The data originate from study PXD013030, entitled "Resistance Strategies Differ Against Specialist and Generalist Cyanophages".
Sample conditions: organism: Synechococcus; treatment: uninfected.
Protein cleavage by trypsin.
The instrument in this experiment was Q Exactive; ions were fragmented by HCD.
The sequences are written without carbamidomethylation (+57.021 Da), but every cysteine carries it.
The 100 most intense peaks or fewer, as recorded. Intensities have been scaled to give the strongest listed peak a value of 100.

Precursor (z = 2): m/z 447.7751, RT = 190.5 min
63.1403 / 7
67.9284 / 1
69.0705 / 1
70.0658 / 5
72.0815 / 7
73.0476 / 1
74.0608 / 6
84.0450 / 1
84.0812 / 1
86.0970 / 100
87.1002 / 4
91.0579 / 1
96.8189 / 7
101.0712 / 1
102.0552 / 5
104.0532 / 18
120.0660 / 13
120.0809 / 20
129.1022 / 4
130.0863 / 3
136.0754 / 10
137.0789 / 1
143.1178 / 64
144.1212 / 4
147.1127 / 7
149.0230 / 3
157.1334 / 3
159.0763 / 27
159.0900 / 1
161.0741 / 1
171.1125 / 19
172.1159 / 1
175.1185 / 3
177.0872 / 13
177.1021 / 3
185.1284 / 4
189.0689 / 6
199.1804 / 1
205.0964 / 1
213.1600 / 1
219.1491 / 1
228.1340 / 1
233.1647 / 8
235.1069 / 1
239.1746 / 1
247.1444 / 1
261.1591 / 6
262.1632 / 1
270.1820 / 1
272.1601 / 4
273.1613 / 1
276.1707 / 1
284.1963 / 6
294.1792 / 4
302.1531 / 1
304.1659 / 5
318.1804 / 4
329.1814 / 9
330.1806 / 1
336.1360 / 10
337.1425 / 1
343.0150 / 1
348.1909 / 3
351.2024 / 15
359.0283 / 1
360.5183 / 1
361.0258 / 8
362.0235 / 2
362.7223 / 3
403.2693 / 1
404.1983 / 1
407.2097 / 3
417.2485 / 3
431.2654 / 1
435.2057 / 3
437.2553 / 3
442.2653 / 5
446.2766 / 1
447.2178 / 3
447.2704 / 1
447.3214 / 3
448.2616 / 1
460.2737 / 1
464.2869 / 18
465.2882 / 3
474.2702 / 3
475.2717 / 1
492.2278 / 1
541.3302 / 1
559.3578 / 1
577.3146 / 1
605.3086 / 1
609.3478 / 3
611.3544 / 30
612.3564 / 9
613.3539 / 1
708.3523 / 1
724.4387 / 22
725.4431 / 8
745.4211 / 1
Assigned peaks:
- y1, 147.1127
- y2, 294.1792
- y3, 351.2024
- y4, 464.2869
- y5, 611.3544
- y6, 724.4387
- y6^2, 362.7223
- b2, 171.1125
- b3, 284.1963
- b4, 431.2654
- y1-H2O, 129.1022
- y1-NH3, 130.0863
- y2-H2O, 276.1707
- y4-H2O, 446.2766
- a2, 143.1178
- a4, 403.2693
- int(GF-CO), 177.1021
- int(GF), 205.0964
- int(IF-CO), 233.1647
- int(IF), 261.1591
- int(FLG), 318.1804
- immonium K-NH3, 84.0812
- immonium L/I, 86.0970
- immonium F, 120.0809
- immonium L/I isotope, 87.1002
- a2 isotope, 144.1212
- b2 isotope, 172.1159
- int(IF) isotope, 262.1632
- y4 isotope, 465.2882
- y5 isotope, 612.3564
- y6 isotope, 725.4431
Peptide call: GLIFLGFK (0.99)
PTMs: none; Chemical formula: C46H71N9O9; Precursor error: -2.0 ppm; Peptide ends: one end was not made by the enzyme